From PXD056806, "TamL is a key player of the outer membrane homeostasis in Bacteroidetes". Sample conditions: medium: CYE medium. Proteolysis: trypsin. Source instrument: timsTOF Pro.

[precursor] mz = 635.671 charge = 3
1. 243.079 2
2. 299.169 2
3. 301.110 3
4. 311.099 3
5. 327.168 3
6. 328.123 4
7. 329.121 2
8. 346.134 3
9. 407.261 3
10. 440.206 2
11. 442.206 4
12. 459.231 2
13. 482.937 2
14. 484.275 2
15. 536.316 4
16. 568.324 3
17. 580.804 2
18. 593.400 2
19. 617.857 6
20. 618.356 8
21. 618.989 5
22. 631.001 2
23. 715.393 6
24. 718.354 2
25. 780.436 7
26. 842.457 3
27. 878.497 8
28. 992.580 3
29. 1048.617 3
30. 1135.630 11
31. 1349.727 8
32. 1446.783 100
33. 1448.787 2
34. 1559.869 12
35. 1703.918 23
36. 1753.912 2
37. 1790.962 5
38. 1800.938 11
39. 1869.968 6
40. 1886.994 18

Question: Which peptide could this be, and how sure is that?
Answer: NSGSIPDVSGLDKVEFLK - very high, 99%

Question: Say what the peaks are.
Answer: 328.123 b4-H2O, 346.134 b4, 407.261 y3, 536.316 y4, 568.324 y10++, 617.857 y11++, 618.356 y5-NH3, 715.393 y13-NH3++, 780.436 y14++, 878.497 y7, 1048.617 y9, 1135.630 y10, 1349.727 y12, 1446.783 y13, 1559.869 y14, 1703.918 y16, 1790.962 y17

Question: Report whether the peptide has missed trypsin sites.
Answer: The sequence shows 1: after K13.

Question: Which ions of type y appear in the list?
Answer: y3, y4, y7, y9, y10, y11, y12, y13, y14, y16 and y17.

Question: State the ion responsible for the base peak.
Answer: m/z 1446.783 corresponds to y13, i.e. the last 13 residues (PDVSGLDKVEFLK), charge 1+.

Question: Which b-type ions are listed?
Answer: b4.